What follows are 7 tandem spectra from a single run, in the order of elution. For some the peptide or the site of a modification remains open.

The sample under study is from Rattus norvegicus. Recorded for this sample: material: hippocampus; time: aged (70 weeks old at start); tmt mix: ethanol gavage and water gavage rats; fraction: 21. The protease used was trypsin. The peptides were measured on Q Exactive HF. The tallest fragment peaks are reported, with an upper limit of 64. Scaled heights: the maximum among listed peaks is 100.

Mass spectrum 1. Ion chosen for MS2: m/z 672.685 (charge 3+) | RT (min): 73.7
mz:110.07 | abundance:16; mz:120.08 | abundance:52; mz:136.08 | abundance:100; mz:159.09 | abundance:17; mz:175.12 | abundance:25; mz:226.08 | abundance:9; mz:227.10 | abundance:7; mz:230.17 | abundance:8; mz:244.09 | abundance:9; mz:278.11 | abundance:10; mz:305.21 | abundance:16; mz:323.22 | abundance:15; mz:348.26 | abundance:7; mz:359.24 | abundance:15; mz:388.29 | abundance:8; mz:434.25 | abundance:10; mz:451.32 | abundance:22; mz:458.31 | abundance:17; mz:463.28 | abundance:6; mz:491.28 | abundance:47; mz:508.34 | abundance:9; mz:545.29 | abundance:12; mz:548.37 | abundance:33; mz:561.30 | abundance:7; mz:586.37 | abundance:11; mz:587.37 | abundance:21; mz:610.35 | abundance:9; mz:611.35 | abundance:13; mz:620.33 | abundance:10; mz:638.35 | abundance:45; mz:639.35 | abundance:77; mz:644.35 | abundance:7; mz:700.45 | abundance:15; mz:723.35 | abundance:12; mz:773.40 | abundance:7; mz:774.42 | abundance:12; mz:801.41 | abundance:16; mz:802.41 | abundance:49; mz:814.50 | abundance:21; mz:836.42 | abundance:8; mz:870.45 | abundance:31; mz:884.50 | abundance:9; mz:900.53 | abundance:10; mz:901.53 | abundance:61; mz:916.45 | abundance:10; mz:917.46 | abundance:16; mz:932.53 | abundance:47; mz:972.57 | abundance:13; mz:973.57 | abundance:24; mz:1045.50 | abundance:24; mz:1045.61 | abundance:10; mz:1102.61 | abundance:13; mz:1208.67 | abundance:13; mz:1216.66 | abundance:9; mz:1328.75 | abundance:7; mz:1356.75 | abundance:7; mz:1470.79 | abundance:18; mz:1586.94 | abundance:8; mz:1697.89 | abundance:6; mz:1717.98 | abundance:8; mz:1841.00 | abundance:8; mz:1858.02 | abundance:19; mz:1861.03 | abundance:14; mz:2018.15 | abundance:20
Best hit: (+304.21)-GEFYN(+0.98)EASNLQVAIR
Conf.: probable
Alternative assignments: none in contention
Chemical formula: C83[13C]7H139N21[15N]2O29
Explained intensity: 31%
Taxon: Rattus norvegicus
Precursor neutral mass: 2015.033 Da
Assigned peaks:
- imm Y, 136.08
- imm F, 120.08
- b2, 491.28
- b3, 638.35
- y1, 175.12
- y4, 458.31
- tag ion, 305.21
- b4, 801.41
- y3, 359.24
- y5, 586.37
- y8, 900.53
- b3-H2O, 620.33
- a3, 610.35
- a2, 463.28

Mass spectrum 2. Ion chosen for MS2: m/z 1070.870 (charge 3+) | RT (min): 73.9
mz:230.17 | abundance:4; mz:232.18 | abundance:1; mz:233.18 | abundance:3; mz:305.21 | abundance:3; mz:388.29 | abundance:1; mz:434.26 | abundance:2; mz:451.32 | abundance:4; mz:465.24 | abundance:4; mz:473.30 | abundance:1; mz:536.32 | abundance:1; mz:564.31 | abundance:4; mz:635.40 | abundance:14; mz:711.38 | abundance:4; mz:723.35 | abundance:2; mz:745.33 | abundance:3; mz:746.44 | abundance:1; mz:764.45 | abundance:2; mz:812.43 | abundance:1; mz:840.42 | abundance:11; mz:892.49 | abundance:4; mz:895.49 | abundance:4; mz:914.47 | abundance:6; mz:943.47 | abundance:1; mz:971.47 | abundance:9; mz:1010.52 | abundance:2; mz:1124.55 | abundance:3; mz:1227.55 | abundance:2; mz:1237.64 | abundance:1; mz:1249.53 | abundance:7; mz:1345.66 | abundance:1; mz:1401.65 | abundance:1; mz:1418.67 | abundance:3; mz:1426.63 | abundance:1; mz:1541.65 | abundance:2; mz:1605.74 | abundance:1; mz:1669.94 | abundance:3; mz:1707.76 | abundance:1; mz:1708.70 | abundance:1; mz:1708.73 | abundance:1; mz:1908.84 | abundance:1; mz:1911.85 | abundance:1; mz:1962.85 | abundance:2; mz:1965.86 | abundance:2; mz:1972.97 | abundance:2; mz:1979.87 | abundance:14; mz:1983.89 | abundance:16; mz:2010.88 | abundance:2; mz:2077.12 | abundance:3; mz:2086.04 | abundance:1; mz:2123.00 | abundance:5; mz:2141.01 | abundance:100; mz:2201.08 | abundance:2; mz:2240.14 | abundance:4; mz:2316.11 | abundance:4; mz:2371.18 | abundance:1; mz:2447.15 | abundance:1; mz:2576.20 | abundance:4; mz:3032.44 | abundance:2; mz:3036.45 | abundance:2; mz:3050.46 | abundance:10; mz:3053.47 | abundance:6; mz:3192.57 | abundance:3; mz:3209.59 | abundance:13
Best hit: (+304.21)-C(+57.02)VFEMPNEN(+0.98)DK(+304.21)LNDMEPSK(+304.21)
Conf.: possible
Alternative assignments: (+304.21)-C(+57.02)VFEMPN(+0.98)ENDK(+304.21)LNDMEPSK(+304.21) (possible)
Taxon: Rattus norvegicus
Precursor neutral mass: 3209.588 Da
Assigned peaks for the leading candidate:
- y3, 635.40
- b4, 840.42
- b5, 971.47
- y14, 2240.14
- y5, 895.49
- b1, 465.24
- b14, 2316.11
- y1, 451.32
- b3, 711.38
- b2, 564.31
- b16, 2576.20
- y9, 1669.94
- tag ion, 305.21
- y7, 1124.55
- y6, 1010.52
- y4, 764.45
- b13, 2201.08
- b10, 1541.65
- a5, 943.47
- a4, 812.43
- y15, 2371.18
- a2, 536.32
- y8, 1237.64
- y4-H2O, 746.44
- b9, 1426.63
- b15, 2447.15

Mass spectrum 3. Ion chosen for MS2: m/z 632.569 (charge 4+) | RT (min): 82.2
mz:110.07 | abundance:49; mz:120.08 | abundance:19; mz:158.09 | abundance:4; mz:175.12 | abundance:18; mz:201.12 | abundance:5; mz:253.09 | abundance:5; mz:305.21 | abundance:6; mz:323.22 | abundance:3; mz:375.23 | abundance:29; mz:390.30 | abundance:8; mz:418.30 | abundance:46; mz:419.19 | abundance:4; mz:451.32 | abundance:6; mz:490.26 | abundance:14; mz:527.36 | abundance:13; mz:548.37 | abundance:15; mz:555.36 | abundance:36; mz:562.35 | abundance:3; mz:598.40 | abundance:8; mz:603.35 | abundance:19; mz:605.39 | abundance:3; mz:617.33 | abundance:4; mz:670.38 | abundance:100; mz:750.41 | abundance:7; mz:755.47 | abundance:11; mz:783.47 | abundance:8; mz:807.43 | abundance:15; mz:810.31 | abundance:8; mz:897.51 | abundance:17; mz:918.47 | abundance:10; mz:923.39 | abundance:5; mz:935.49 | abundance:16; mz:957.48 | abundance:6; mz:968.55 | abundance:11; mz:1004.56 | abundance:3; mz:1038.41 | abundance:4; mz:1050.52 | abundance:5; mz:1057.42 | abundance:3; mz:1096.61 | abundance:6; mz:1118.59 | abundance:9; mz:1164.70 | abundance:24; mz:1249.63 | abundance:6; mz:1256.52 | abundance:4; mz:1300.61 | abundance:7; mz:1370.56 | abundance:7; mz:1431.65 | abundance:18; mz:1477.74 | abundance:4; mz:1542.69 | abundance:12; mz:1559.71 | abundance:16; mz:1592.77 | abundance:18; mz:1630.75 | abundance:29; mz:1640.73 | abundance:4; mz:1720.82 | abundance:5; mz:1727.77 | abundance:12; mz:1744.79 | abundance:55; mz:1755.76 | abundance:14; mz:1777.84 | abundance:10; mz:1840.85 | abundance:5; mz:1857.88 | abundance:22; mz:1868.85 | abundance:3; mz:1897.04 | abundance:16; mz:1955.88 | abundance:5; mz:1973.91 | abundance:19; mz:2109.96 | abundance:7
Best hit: (+304.21)-LHDINAQMVEDQGFLDSLR with a sodium ion in place of a proton (+21.982 Da) (unlocalised)
Conf.: probable
Alternative assignments: none in contention
Taxon: Rattus norvegicus
Precursor neutral mass: 2526.247 Da
Assigned peaks:
- b3, 670.38
- y15, 1744.79
- imm H, 110.07
- b1, 418.30
- b2, 555.36
- y3, 375.23
- y14, 1630.75
- y16, 1857.88
- y5, 603.35
- imm F, 120.08
- y12, 1431.65
- b11, 1592.77
- y1, 175.12
- b5, 897.51
- y8, 935.49
- y13, 1559.71
- y7, 807.43
- y4, 490.26
- a2, 527.36
- y13-NH3, 1542.69
- y15-NH3, 1727.77
- a4, 755.47
- b6, 968.55
- y8-NH3, 918.47
- b13, 1777.84
- b4, 783.47
- a1, 390.30
- y11, 1300.61
- y6, 750.41
- y18, 2109.96
- tag ion, 305.21
- b7, 1096.61
- y17-NH3, 1955.88
- int. HD, 253.09
- b12, 1720.82
- int. SL, 201.12
- y9, 1050.52
- y16-NH3, 1840.85
- b10, 1477.74
- y1-NH3, 158.09

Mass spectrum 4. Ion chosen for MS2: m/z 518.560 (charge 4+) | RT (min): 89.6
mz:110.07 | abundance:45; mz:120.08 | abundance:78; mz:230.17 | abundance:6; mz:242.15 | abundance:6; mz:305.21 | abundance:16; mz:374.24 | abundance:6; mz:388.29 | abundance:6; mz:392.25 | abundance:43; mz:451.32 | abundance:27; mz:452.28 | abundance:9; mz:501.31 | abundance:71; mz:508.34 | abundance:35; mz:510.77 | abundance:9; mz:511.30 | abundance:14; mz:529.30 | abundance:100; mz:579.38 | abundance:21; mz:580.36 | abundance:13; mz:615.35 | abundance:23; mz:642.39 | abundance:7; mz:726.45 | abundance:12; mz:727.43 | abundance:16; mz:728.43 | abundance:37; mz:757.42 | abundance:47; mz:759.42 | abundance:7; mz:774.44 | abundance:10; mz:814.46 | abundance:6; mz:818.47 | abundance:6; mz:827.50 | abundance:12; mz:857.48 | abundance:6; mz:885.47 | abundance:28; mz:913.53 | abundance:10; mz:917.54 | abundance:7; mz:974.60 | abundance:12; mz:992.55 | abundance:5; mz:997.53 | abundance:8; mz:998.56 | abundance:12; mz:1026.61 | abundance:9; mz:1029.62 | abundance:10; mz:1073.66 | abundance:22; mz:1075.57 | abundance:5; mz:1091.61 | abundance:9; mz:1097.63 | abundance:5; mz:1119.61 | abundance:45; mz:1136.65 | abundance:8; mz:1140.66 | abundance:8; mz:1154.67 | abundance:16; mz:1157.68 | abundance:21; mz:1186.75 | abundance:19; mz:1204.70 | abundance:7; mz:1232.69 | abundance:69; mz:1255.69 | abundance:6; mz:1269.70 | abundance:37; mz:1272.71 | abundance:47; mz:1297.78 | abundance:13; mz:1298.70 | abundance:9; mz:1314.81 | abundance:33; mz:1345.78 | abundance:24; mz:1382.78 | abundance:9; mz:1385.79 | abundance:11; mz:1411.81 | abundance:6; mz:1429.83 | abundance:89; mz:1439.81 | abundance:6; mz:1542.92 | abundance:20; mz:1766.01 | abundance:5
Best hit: unidentified
Precursor neutral mass: 2070.211 Da

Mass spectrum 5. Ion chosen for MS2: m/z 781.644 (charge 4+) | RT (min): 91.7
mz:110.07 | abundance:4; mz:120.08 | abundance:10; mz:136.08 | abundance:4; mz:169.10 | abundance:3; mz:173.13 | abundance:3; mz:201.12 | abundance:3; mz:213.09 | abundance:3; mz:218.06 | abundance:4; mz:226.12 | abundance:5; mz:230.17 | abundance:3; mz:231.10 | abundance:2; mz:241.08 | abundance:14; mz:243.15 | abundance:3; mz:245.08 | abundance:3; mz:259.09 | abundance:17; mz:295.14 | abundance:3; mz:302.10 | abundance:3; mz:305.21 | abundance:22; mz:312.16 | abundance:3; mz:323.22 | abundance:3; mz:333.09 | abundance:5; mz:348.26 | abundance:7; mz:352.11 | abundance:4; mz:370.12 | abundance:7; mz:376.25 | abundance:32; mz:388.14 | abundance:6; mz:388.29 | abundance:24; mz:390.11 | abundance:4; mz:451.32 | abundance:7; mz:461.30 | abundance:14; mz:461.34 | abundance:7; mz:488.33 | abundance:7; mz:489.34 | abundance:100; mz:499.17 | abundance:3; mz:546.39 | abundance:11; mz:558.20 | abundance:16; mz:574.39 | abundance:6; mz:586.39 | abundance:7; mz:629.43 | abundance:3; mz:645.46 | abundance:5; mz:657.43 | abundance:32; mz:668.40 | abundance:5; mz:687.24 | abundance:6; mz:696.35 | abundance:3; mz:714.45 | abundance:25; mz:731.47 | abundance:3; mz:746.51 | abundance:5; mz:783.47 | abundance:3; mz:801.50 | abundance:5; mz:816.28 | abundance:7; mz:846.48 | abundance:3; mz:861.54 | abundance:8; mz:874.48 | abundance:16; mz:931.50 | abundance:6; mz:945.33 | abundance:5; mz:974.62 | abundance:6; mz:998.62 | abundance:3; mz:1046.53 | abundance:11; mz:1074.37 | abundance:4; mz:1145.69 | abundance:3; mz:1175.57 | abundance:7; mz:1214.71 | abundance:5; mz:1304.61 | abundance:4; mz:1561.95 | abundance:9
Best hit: no reliable match
Precursor neutral mass: 3122.547 Da

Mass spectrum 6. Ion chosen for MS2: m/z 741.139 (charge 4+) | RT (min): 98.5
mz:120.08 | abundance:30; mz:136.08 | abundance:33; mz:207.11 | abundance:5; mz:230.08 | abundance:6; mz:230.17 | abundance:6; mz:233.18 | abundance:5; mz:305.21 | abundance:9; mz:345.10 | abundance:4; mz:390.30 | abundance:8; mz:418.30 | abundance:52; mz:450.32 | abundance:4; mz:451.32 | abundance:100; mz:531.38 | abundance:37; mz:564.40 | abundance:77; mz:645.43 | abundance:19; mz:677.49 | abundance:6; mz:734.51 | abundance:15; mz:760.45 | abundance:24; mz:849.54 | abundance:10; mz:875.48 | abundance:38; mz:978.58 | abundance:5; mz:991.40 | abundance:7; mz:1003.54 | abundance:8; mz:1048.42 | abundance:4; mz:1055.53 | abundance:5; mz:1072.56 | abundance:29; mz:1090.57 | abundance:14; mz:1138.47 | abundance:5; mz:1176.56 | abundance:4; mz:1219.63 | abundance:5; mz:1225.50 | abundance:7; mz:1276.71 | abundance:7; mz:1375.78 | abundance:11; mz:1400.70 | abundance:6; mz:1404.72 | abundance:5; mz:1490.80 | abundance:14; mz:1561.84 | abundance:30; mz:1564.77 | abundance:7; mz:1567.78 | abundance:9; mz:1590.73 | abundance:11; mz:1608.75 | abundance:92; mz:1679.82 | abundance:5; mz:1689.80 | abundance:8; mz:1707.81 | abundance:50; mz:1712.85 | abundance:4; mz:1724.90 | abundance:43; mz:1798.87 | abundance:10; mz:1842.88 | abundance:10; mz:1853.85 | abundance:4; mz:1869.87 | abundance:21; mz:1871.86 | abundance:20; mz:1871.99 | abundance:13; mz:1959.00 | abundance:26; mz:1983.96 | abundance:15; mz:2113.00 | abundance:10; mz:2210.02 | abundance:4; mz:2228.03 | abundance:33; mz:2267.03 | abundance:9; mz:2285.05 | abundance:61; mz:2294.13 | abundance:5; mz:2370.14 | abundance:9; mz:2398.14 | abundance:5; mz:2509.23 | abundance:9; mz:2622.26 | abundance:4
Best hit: not identified
Precursor neutral mass: 2960.527 Da

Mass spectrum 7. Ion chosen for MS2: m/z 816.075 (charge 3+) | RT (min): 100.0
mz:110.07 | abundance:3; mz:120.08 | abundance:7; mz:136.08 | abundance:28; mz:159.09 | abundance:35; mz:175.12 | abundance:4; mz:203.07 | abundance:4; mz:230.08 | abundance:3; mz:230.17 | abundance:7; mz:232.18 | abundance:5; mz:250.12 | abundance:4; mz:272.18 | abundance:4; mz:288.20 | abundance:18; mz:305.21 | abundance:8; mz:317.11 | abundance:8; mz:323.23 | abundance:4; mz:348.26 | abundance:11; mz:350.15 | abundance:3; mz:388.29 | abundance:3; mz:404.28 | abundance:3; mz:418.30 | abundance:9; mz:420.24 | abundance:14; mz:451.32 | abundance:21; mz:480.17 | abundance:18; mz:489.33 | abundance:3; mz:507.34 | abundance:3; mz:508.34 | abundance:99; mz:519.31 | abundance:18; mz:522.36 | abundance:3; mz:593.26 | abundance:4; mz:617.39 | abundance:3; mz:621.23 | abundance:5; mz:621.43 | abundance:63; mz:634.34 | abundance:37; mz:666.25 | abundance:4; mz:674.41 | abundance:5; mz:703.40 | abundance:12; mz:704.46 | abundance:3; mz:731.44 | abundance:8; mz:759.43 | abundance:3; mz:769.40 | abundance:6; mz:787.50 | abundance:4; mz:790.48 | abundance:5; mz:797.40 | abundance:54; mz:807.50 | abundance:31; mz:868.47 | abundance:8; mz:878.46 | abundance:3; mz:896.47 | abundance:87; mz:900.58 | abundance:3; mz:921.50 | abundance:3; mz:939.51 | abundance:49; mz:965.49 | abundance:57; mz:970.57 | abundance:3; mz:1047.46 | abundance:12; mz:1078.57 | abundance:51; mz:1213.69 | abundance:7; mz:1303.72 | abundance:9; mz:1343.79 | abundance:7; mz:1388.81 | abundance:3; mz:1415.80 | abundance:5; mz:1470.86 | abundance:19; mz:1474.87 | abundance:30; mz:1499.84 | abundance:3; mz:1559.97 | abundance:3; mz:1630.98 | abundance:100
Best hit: (+304.21)-DVDYVC(+47.98)ISDNYWLGK(+304.21)
Conf.: probable
Alternative assignments: none in contention
Chemical formula: C97[13C]14H166N20[15N]4O35S
Explained intensity: 54%
Precursor neutral mass: 2445.203 Da
Assigned peaks:
- y2, 508.34
- b5, 896.47
- y3, 621.43
- b4, 797.40
- b3, 634.34
- imm W, 159.09
- y4, 807.50
- imm Y, 136.08
- y1, 451.32
- int. SDNY, 480.17
- b2, 519.31
- b1, 420.24
- b6, 1047.46
- tag ion, 305.21
- a5, 868.47
- int. SDN, 317.11
- a4, 769.40
- y4-NH3, 790.48
- int. SD, 203.07
- b5-H2O, 878.46
- int. DN, 230.08
- y5, 970.57
- int. YW, 350.15